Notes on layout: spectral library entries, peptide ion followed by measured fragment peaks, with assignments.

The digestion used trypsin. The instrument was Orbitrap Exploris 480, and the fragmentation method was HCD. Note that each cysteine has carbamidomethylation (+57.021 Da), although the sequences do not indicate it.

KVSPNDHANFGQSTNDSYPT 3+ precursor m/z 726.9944
110.071 5 imm H
120.080 3 imm F
129.102 19
136.075 23 imm Y
147.113 3
171.113 2
175.119 5
183.149 2
199.107 5 y2-H2O
217.118 100 y2
218.148 2
228.170 2 b2
244.165 10
299.096 2
315.201 2 b3
371.191 5
380.179 3 y3
456.280 2
648.306 5 b12 2+
691.827 3 b13 2+
692.321 3
708.348 3
709.349 6
710.339 3
742.331 2
848.373 2 b16-NH3 2+
849.413 2 b8
856.882 2 b16 2+
857.385 3 b16 2+ iso1
882.874 2
883.370 3
891.390 5 b17-H2O 2+
963.455 2 b9
981.436 2
1017.466 2
1068.443 3
1110.525 4 b10
1132.506 2
1278.582 2 b12-NH3
1295.608 4 b12
P(correct): 99%

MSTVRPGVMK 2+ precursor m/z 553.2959
110.071 12
120.080 10
129.102 100 y1-H2O
130.086 26 y1-NH3
136.075 37
146.063 9
147.112 44 y1
173.128 9
175.119 12
185.164 42
191.084 14 a2
201.123 7
212.102 9
213.159 9
219.079 8 b2
260.142 19 y2-H2O
277.118 11
278.152 14 y2
307.139 7
341.143 6
389.185 15
423.224 8
447.202 19
487.298 7
487.778 7 y9 2+
531.296 9 y5
575.299 7 b5
672.377 21
682.303 7
773.424 24
786.467 7 y7
796.343 16
800.443 20 a8
828.439 27 b8
887.512 20 y8
893.396 26
931.483 14 a9
959.478 13 b9
974.542 39 y9
976.532 7
P(correct): 99%

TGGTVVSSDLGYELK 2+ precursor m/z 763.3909
120.080 56
129.101 92 y1-H2O
130.085 23 y1-NH3
136.074 60 imm Y
143.117 18 internal LG-CO
147.112 52 y1
159.076 34 b2
171.111 25 internal LG
173.127 38 internal TV-CO
175.118 20
187.106 28 internal VS
197.127 26
201.122 38 internal TV
213.158 23
215.137 20
216.096 40 b3
240.132 18
260.195 20 y2
294.179 39
299.133 67 b4-H2O
316.187 22
317.143 35 b4
330.180 19
357.171 30
365.216 40
370.206 19
398.200 54 b5-H2O
399.217 20
416.209 21 b5
470.257 31
480.243 37
504.242 23
593.326 21
609.320 21 y5
722.413 21
924.460 26 y8
956.508 87
1011.490 100 y9
1110.557 93 y10
1209.629 26 y11
P(correct): 99%